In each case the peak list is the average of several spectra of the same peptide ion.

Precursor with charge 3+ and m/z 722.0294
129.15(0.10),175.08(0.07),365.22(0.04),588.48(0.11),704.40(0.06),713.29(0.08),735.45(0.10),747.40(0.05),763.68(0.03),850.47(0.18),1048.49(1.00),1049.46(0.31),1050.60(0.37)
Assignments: 175.08 y(1), 735.45 y(6), 850.47 y(7), 1048.49 y(9), 747.40 b(7), 1049.46 y(9) isotope
First choice: ILASQSM[Oxidation]QQLPTDMQSTLR
Assignment confidence: high
Mods: oxidation on M7 | Molecular formula: C89H154N26O32S2 | Monoisotopic mass: 2163.0664 Da | Explained intensity: 68% | From protein: Intermembrane transport protein PqiB (pqiB, P43671) | Protein positions: 464-482 | Stretches of unproven order: I1-M7, Q8-L10, P11-T12, M14-L18

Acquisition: Source species: Escherichia coli. Fragmentation was done with HCD. Fragment masses are of low resolution, good to about 0.5 m/z.